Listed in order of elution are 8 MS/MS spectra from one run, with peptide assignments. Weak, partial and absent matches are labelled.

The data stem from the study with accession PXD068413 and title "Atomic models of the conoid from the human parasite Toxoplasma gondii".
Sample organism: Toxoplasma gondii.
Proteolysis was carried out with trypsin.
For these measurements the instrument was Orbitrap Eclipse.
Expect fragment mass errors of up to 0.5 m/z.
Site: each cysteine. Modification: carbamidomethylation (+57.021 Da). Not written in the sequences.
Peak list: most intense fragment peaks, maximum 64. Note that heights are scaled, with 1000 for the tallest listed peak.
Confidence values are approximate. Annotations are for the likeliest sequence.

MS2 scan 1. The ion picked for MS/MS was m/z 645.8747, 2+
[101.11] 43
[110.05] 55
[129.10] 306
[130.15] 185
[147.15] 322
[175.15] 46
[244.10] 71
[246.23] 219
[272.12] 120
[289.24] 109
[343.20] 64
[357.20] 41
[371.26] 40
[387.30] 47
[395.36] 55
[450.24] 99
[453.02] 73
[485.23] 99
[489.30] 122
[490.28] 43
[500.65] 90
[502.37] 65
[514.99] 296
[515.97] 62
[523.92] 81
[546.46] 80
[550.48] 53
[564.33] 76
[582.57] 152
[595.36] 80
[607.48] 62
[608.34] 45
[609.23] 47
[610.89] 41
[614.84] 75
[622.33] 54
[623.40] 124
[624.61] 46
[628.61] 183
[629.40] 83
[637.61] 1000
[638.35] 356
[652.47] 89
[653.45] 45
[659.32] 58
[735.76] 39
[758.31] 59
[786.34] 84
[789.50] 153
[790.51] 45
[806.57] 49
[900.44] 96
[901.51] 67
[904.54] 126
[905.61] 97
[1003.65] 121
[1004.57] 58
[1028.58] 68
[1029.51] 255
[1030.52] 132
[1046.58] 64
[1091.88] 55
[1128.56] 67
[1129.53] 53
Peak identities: y1 147.15; y5 607.48; y10^2 546.46; y1-H2O 129.10
Shortlist:
* AKDAAVKPTVYK, 0.50

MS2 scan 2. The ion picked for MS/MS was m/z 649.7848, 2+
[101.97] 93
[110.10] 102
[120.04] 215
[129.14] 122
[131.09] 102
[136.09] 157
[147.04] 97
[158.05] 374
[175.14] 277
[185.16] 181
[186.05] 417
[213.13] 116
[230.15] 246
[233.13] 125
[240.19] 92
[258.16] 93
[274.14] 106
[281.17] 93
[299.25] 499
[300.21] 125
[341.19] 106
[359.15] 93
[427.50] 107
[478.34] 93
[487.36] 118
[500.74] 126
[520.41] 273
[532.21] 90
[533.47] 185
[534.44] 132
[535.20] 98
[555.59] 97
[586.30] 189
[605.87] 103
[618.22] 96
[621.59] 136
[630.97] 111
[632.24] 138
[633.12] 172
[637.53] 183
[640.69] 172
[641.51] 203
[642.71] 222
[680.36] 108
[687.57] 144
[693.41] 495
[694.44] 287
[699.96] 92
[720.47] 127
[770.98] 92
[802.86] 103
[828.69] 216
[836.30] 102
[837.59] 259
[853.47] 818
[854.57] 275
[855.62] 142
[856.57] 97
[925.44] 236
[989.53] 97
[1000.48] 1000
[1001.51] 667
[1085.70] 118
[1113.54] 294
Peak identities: y1 175.14; y5 533.47; y6 693.41; y7 853.47; y8 1000.48; y8^2 500.74; y9 1113.54; b2 186.05; b3 299.25; b3-H2O 281.17; a2 158.05; F immonium 120.04; y6 isotope 694.44; y7 isotope 854.57; y8 isotope 1001.51
Shortlist:
* NALFCCGETAR, 0.99
Modifications: only the fixed ones; Precursor mass error: +0.5 ppm; Bond coverage: 6 of 10; Organism: Toxoplasma gondii; Order taken from the database: N1-A2, G7-A10

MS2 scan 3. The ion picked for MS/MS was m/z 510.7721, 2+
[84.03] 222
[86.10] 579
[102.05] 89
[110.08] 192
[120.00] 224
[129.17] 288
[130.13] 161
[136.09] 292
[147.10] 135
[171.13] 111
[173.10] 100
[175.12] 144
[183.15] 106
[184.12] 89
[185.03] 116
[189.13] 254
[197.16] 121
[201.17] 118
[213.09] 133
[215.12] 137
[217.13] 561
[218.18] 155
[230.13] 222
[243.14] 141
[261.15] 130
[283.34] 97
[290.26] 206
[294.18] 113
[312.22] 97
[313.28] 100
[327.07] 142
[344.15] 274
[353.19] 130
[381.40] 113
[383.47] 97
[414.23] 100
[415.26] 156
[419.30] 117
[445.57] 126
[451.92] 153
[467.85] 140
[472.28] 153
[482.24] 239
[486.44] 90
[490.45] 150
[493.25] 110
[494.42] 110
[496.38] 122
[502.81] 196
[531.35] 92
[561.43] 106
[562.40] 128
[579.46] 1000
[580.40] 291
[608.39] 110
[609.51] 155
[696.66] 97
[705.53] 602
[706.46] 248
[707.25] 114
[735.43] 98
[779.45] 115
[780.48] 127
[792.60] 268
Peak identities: y1 147.10; y2 294.18; y4 494.42; y5 608.39; y6 705.53; b2 217.13; y1-H2O 129.17; a2 189.13; F immonium 120.00; y6 isotope 706.46
Shortlist:
* SEVPNTVFK, 0.99
Modifications: none; Precursor mass error: +0.9 ppm; Bond coverage: 6 of 8; Organism: Toxoplasma gondii; Order taken from the database: S1-E2, T6-V7

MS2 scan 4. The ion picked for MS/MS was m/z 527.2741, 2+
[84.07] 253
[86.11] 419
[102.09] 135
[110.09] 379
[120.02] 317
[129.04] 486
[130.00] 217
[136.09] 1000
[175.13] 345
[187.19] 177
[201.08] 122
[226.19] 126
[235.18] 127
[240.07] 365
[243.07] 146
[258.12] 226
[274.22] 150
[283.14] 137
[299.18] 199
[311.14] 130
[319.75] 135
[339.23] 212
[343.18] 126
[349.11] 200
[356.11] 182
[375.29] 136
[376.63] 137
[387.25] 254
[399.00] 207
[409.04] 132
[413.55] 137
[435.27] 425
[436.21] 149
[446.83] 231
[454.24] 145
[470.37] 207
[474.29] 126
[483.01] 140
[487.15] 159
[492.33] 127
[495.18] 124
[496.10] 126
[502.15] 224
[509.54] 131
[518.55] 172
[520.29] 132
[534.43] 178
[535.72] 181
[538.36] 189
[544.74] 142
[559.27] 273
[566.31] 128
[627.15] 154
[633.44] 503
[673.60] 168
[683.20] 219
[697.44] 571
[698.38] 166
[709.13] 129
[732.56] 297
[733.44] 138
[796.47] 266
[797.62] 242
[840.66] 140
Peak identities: y1 175.13; y2 274.22; y3 387.25; y4 534.43; y5 697.44; y6 796.47; b2 258.12; b4 520.29; b2-H2O 240.07; b3-H2O 339.23; b4-H2O 502.15; a1 102.09; precursor-H2O^2 518.55; L/I immonium 86.11; Y immonium 136.09; y5 isotope 698.38
Shortlist:
* EQVYM(+15.99)LVR, 0.99
Modifications: oxidation on M5; Precursor mass error: +1.1 ppm; Bond coverage: 6 of 7; Organism: Toxoplasma gondii; Order taken from the database: E1-Q2

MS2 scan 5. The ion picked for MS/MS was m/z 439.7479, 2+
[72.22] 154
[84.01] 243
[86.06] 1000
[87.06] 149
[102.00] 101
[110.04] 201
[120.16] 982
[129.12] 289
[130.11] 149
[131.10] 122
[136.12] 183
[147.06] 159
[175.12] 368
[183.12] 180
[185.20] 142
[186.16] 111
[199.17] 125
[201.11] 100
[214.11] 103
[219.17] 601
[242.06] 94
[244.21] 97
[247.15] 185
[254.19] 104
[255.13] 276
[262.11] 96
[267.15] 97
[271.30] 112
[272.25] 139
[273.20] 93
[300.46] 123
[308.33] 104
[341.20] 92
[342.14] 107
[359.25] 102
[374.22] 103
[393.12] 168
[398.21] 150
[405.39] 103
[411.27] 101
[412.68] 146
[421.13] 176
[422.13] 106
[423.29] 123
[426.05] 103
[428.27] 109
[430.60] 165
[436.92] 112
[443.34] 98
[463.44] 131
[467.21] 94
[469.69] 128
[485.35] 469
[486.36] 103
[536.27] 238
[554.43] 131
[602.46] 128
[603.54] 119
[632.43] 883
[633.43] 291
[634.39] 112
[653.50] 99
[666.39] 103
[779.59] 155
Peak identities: y1 175.12; y2 272.25; y4 428.27; y5 485.35; y6 632.43; y7 779.59; b2 247.15; y2-H2O 254.19; y4-NH3 411.27; a2 219.17; F immonium 120.16; y5 isotope 486.36; y6 isotope 633.43
Shortlist:
* VFFGGVPR, 0.99
Modifications: none; Precursor mass error: +0.3 ppm; Bond coverage: 6 of 7; Organism: Toxoplasma gondii; Order taken from the database: G5-V6

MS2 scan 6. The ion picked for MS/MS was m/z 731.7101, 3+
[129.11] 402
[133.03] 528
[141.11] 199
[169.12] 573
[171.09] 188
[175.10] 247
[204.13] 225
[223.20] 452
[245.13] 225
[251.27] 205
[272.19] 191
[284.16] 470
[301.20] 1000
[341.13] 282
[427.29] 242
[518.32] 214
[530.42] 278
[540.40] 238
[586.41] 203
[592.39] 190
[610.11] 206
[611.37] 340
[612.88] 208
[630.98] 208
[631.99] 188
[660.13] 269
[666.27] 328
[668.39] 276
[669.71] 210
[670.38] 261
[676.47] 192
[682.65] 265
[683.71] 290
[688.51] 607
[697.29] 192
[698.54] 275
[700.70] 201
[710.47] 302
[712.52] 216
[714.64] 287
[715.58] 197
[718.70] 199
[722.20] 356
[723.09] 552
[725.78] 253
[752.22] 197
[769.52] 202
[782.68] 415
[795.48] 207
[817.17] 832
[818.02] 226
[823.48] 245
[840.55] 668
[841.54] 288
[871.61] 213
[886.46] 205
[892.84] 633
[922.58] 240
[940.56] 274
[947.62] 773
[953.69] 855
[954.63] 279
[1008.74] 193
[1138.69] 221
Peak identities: y1 133.03; y2 204.13; y3 301.20; b7 698.54; b8 769.52; b9 840.55; b10 953.69; b17^2 782.68; y10-NH3 940.56; b13-H2O^2 610.11; precursor-H2O^3 725.78; b9 isotope 841.54; b10 isotope 954.63
Shortlist:
* LKAEANAAALPADGAQAVETPAN, 0.90
Modifications: none; Precursor mass error: +0.5 ppm; Bond coverage: 8 of 22; Organism: Toxoplasma gondii; Order taken from the database: L1-A7, P11-A17, V18-T20

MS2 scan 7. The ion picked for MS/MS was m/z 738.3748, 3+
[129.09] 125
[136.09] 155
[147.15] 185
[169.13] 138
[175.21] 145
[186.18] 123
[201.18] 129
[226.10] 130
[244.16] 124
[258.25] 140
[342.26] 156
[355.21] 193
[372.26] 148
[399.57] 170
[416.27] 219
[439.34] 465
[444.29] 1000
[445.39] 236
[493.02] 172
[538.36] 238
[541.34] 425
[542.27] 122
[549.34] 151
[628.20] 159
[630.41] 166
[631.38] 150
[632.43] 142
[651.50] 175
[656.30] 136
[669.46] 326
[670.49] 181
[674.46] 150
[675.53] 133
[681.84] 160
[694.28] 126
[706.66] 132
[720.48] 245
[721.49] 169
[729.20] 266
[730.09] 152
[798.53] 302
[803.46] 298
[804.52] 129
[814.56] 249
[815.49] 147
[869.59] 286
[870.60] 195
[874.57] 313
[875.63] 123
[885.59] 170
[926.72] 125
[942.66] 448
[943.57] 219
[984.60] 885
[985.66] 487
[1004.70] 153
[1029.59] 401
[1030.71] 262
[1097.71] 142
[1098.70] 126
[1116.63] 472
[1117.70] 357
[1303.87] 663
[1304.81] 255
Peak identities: y1 147.15; y3 439.34; y4 538.36; y5 651.50; y6 814.56; y7 885.59; y8 942.66; y9 1029.59; y10 1116.63; b2 258.25; b4 444.29; b5 541.34; b6 669.46; b7 798.53; b8 869.59; b9 984.60; b9^2 493.02; b10 1097.71; b10^2 549.34; Y immonium 136.09; b4 isotope 445.39; b5 isotope 542.27; b6 isotope 670.49; y6 isotope 815.49; b8 isotope 870.60; y8 isotope 943.57; b9 isotope 985.66; y9 isotope 1030.71; b10 isotope 1098.70; y10 isotope 1117.70
Shortlist:
* RTSVPQEADLSSGAYLVYEK, 0.99
Modifications: none; Precursor mass error: +0.6 ppm; Bond coverage: 16 of 19; Organism: Toxoplasma gondii; Order taken from the database: R1-T2, S3-V4, Y18-E19

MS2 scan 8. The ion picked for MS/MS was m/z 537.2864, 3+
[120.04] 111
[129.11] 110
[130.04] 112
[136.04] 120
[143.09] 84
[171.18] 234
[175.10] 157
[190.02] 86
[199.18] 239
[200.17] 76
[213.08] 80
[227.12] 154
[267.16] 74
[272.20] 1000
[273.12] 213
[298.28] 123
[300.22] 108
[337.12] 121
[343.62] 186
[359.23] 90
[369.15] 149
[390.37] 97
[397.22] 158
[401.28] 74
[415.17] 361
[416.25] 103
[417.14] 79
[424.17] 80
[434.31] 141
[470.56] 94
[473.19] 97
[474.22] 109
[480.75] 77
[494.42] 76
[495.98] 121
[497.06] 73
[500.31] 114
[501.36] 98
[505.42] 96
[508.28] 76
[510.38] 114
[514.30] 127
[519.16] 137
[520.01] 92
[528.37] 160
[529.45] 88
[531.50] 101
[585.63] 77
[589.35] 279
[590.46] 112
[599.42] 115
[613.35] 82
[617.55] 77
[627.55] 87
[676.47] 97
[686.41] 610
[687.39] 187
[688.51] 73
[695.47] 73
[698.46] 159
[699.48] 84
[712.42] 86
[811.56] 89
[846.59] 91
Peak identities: y1 175.10; y2 272.20; y4 474.22; y5 589.35; y6 686.41; b2 199.18; b3 298.28; b7 698.46; b8 811.56; b5-H2O 494.42; a2 171.18; precursor-H2O^3 531.50; y5 isotope 590.46; y6 isotope 687.39; b7 isotope 699.48
Shortlist:
* VVVVDGELLPDSDPR, 0.99
Modifications: none; Precursor mass error: +0.9 ppm; Bond coverage: 9 of 14; Organism: Toxoplasma gondii; Order taken from the database: V4-E7, S12-D13